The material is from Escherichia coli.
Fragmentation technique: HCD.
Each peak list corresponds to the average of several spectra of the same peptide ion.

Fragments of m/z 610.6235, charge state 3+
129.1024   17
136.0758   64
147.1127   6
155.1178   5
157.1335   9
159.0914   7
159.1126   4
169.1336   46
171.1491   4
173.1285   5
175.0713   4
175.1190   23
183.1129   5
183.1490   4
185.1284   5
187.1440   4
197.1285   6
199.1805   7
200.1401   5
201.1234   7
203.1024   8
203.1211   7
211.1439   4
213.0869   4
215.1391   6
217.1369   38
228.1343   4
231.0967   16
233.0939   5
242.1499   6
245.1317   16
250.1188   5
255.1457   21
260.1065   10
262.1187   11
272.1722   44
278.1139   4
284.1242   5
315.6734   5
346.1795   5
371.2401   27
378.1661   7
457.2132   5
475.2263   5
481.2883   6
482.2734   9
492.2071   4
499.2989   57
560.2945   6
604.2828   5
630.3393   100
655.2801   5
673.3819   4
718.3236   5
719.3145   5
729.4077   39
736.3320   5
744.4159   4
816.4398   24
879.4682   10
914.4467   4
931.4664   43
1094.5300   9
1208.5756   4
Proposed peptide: LMTEFNYN[+0.9840]SVMQVPR
Confidence: confident, 99%
Runners-up: none in contention
PTMs: deamidation on N8 | Chemical formula: C80H124N20O25S2 | Monoisotopic mass: 1828.8488 Da | Protein match: Large ribosomal subunit protein uL5 (rplE, P62399) | Organism: Escherichia coli | Order not shown by the fragments: L1-M2
Marked peaks:
129.1024   17 <unassigned>
136.0758   64 <imm Y>
147.1127   6 <unassigned>
155.1178   5 <unassigned>
157.1335   9 <unassigned>
159.0914   7 <unassigned>
159.1126   4 <unassigned>
169.1336   46 <int VP-CO>
171.1491   4 <unassigned>
173.1285   5 <unassigned>
175.0713   4 <unassigned>
175.1190   23 <y1+>
183.1129   5 <unassigned>
183.1490   4 <unassigned>
185.1284   5 <unassigned>
187.1440   4 <unassigned>
197.1285   6 <int VP>
199.1805   7 <unassigned>
200.1401   5 <int QV-CO>
201.1234   7 <unassigned>
203.1024   8 <int TE-CO>
203.1211   7 <unassigned>
211.1439   4 <unassigned>
213.0869   4 <int TE-H2O>
215.1391   6 <unassigned>
217.1369   38 <a2+>
228.1343   4 <int QV>
231.0967   16 <int TE>
233.0939   5 <int MT>
242.1499   6 <unassigned>
245.1317   16 <b2+>
250.1188   5 <int NY-CO>
255.1457   21 <y2-NH3+>
260.1065   10 <int MQ>
262.1187   11 <int FN>
272.1722   44 <y2+>
278.1139   4 <int NY>
284.1242   5 <unassigned>
315.6734   5 <y5++>
346.1795   5 <b3+>
371.2401   27 <y3+>
378.1661   7 <int TEF>
457.2132   5 <b4-H2O+>
475.2263   5 <b4+>
481.2883   6 <y4-H2O+>
482.2734   9 <y4-NH3+>
492.2071   4 <int TEFN>
499.2989   57 <y4+>
560.2945   6 <unassigned>
604.2828   5 <b5-H2O+>
630.3393   100 <y5+>
655.2801   5 <unassigned>
673.3819   4 <unassigned>
718.3236   5 <b6-H2O+>
719.3145   5 <unassigned>
729.4077   39 <y6+>
736.3320   5 <b6+>
744.4159   4 <unassigned>
816.4398   24 <y7+>
879.4682   10 <unassigned>
914.4467   4 <y8-NH3+>
931.4664   43 <y8+>
1094.5300   9 <y9+>
1208.5756   4 <y10+>